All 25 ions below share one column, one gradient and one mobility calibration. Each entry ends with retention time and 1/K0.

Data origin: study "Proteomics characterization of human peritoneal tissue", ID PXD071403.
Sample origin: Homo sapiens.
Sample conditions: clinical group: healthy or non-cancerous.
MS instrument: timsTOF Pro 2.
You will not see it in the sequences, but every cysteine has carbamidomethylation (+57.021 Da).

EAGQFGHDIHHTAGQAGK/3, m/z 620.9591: 6.2 min, 1/K0 0.879
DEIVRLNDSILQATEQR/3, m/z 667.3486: 59.4 min, 1/K0 0.848
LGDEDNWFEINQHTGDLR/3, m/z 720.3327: 56.8 min, 1/K0 0.891
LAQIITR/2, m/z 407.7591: 20.9 min, 1/K0 0.760
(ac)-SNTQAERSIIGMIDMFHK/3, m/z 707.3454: 79.4 min, 1/K0 0.944
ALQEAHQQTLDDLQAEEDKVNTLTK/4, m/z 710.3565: 49.9 min, 1/K0 0.913
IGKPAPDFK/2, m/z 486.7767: 9.8 min, 1/K0 0.805
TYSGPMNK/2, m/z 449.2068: 6.8 min, 1/K0 0.762
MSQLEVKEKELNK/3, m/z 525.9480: 13.4 min, 1/K0 0.789
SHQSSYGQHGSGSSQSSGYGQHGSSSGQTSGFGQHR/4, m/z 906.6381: 6.2 min, 1/K0 1.026
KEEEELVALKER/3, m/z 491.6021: 17.0 min, 1/K0 0.791
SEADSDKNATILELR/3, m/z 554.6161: 32.9 min, 1/K0 0.830
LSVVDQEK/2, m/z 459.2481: 11.7 min, 1/K0 0.817
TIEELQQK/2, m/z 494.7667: 12.3 min, 1/K0 0.803
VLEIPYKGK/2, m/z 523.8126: 23.3 min, 1/K0 0.904
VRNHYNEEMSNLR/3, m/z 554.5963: 11.7 min, 1/K0 0.825
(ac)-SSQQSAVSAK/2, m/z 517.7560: 5.9 min, 1/K0 0.833
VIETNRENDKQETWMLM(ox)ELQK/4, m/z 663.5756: 46.8 min, 1/K0 0.891
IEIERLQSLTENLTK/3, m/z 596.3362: 59.5 min, 1/K0 0.806
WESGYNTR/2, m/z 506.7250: 12.5 min, 1/K0 0.817
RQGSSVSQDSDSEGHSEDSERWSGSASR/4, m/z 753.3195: 8.4 min, 1/K0 0.930
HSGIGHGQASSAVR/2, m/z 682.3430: 4.0 min, 1/K0 0.968
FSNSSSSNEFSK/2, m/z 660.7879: 11.3 min, 1/K0 0.954
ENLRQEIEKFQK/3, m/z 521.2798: 35.4 min, 1/K0 0.789
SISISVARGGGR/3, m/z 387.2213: 15.6 min, 1/K0 0.746